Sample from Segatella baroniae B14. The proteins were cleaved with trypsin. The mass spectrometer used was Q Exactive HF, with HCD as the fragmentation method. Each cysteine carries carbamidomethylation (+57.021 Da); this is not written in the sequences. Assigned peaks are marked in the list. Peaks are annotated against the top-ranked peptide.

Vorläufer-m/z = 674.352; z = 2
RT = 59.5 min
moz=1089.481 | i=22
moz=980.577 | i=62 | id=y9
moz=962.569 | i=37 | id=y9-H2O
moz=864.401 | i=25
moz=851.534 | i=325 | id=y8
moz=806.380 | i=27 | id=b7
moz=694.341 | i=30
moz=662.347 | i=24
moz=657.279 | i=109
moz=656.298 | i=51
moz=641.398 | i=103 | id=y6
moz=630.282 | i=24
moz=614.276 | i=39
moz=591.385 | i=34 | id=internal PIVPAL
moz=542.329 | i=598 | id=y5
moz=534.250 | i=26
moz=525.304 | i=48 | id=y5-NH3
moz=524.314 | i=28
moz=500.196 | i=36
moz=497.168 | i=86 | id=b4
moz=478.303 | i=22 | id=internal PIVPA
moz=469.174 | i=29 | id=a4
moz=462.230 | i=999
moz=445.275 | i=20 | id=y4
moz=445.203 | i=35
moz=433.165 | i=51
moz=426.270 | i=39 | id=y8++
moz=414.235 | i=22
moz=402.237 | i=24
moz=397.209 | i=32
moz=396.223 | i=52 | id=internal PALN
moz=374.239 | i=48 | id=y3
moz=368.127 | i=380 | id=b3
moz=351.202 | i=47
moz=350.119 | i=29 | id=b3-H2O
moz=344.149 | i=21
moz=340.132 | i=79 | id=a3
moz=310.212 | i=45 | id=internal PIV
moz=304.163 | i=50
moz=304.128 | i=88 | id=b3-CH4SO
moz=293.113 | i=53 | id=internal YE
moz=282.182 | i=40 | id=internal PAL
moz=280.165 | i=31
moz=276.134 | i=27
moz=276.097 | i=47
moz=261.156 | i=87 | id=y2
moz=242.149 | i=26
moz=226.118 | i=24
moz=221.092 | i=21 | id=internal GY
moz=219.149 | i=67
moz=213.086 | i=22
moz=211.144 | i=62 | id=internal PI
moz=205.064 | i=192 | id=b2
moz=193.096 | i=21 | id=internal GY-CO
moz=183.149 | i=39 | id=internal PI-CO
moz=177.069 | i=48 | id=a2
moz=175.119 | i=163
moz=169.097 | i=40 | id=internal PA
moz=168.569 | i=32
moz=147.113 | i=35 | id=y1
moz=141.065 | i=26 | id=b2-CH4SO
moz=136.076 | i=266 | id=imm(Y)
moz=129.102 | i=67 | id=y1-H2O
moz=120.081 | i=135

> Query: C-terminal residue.
K = lysine.

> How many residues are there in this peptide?
Length: 12 residues.

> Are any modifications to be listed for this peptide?
Yes, it carries oxidation on M1.

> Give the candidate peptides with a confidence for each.
M(+15.99)GYEPIVPALNK
How sure: confident
Alternative assignments: none close